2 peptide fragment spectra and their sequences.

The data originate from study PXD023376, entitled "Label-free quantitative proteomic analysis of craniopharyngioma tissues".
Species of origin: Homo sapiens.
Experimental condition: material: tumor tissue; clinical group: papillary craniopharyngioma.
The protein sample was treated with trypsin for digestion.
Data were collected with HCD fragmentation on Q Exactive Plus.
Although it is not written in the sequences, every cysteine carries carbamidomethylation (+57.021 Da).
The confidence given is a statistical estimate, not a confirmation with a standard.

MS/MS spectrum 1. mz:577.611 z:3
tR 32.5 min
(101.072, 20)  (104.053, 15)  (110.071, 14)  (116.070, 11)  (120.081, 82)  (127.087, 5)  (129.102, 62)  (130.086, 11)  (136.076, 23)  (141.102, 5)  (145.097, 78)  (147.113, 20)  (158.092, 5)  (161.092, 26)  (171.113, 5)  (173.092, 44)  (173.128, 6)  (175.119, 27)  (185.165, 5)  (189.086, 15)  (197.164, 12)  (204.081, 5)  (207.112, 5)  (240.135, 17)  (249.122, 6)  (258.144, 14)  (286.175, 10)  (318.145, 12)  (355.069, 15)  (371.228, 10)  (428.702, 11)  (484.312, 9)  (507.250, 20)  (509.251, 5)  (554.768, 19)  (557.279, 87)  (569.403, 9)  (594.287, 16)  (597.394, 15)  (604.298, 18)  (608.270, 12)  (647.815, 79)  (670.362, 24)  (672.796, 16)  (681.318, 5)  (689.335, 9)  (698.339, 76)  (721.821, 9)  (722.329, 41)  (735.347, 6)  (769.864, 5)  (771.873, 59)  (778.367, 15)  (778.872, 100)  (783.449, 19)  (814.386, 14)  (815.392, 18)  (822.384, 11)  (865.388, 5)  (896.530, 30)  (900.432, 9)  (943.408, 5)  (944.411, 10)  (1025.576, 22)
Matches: {"TSFTSVSRSGGGGGGGFGR": "very strong"}
Chemical formula: C71H111N25O26; Taxon: Homo sapiens; Measured neutral mass: 1729.811 Da
Peak assignments:
immonium F: 120.081
y15²⁺: 647.815
y16²⁺: 698.339
y17²⁺: 771.873
y1: 175.119
a2: 161.092
y13²⁺: 554.768
y18²⁺: 815.392
y14²⁺: 604.298
b2: 189.086
y10: 778.367
b3-H2O: 318.145
y16-H2O²⁺: 689.335
int FT: 249.122
b18-H2O²⁺: 769.864
y1-NH3: 158.092
y11: 865.388
Apparently also in the isolation window: TALVERDDFSSGTSSR (3+), giving b2 173.092, b3 286.175, y5 507.250, y6 594.287, y7 681.318, y9 943.408

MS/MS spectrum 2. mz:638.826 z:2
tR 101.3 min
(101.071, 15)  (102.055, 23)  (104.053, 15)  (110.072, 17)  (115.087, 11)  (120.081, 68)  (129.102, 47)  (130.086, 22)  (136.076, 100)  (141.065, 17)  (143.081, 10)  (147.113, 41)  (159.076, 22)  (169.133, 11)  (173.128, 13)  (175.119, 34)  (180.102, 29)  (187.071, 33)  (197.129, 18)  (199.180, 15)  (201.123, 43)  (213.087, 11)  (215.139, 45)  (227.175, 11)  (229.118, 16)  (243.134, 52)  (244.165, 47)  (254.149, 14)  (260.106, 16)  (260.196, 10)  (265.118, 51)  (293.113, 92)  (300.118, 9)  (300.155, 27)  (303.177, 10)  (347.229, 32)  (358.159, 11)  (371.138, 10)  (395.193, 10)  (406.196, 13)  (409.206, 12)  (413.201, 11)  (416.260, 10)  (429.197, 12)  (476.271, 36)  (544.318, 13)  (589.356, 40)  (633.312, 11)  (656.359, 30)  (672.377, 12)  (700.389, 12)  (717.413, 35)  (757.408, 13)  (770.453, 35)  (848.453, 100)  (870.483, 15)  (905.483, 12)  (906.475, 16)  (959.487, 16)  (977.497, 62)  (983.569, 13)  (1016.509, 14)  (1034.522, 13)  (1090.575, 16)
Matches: {"ADLEMQIESLK": "very strong"}
Chemical formula: C54H93N13O20S; Taxon: Homo sapiens; Measured neutral mass: 1275.637 Da
Peak assignments:
y7: 848.453
y8: 977.497
y1-H2O: 129.102
y1: 147.113
y5: 589.356
y4: 476.271
y6: 717.413
b2: 187.071
y3: 347.229
b3: 300.155
immonium E: 102.055
y1-NH3: 130.086
a2: 159.076
y8-H2O: 959.487
y9: 1090.575
immonium Q: 101.071
immonium M: 104.053
y6-NH3: 700.389
b4: 429.197
int DLE: 358.159
y2: 260.196